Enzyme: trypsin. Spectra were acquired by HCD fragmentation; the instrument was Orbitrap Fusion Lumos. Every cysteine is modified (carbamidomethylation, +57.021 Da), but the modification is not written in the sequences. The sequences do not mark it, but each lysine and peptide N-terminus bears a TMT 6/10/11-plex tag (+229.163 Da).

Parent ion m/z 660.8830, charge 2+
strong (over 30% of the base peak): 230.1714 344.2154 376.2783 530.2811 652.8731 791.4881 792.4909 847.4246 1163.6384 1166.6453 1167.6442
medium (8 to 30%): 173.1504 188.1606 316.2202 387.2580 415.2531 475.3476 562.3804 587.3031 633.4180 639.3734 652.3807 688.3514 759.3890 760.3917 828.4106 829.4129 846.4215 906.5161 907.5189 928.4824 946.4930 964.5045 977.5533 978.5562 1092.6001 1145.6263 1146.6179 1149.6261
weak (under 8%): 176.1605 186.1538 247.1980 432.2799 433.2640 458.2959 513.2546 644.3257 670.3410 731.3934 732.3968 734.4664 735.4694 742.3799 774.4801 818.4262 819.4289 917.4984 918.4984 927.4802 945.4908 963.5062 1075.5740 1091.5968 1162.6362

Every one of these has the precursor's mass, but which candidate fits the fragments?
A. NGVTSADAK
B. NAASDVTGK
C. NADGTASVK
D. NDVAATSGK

Which one? C, NADGTASVK.

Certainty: 0.99
Ion assignments: 230.1714 whole tag | 316.2202 a1+ | 344.2154 b1+ | 376.2783 y1+ | 387.2580 a2+ | 415.2531 b2+ | 475.3476 y2+ | 513.2546 b3-NH3+ | 530.2811 b3+ | 562.3804 y3+ | 587.3031 b4+ | 633.4180 y4+ | 670.3410 b5-H2O+ | 688.3514 b5+ | 731.3934 a6+ | 734.4664 y5+ | 759.3890 b6+ | 791.4881 y6+ | 818.4262 a7+ | 828.4106 b7-H2O+ | 846.4215 b7+ | 906.5161 y7+ | 917.4984 a8+ | 927.4802 b8-H2O+ | 945.4908 b8+ | 977.5533 y8+